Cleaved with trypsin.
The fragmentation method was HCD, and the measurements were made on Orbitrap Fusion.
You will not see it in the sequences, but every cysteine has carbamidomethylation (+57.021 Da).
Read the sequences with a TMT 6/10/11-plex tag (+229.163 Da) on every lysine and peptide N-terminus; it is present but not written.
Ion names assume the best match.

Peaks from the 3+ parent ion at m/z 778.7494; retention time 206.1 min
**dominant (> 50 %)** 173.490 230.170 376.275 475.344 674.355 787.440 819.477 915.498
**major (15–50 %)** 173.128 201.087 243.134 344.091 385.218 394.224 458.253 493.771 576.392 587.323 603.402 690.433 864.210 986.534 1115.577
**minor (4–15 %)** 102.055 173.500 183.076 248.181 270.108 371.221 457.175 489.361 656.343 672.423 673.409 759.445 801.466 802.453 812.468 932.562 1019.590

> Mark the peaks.
y1 +K at 376.275; y2 +V at 475.344; y3 +T at 576.392; y4 +N at 690.433; y5 +E at 819.477; y6 +L at 932.562; y7 +S at 1019.590; b3 +ELD at 587.323; b4 +S at 674.355; b5 +L at 787.440; b6 +Q at 915.498; b7 +A at 986.534; b8 +E at 1115.577; y4-H2O at 672.423; y4-NH3 at 673.409; y5-H2O at 801.466; y5-NH3 at 802.453; b4-H2O at 656.343; a5 at 759.445; int(AE-H2O) at 183.076; int(AE) at 201.087; int(LE) at 243.134; Imm-E at 102.055; cleaved tag at 230.170

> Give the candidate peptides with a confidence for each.
ELDSLQAEAESLENTVK, confident, 99%

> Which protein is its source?
Laminin subunit beta-1 (A0A8D1QYF3), residues 1378 to 1394; number of other genes with the same peptide: 38.

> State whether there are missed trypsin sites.
Count: 0.